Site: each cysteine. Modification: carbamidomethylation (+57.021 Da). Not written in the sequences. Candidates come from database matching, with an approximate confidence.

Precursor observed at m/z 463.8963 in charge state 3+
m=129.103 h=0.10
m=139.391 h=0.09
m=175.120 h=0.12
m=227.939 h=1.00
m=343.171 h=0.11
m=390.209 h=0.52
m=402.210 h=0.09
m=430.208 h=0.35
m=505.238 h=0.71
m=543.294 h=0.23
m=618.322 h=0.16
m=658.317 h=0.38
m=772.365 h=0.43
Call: RGESLDNLDSQR
Confidence: 0.99
PTMs: none; Formula: C54H92N20O23; Calculated mass: 1388.6644 Da; Precursor mass error: +1.9 ppm; Explained intensity: 72%; Bonds covered: 8 of 11; Neutral mass: 1388.667 Da
Ions assigned:
ion	m/z
y1 +R	175.12
y3 +SQ	390.21
y4 +D	505.24
y5 +L	618.32
b3 +RGE	343.17
b4 +S	430.21
b5 +L	543.29
b6 +D	658.32
b7 +N	772.37
a4	402.21

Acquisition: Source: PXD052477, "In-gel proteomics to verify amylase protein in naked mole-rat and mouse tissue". Species listed for the study: Mus musculus and Heterocephalus glaber. The sample: extract: in-gel tryptic digest. The proteins underwent trypsin digestion. Which instrument and fragmentation? Orbitrap Exploris 480 and HCD.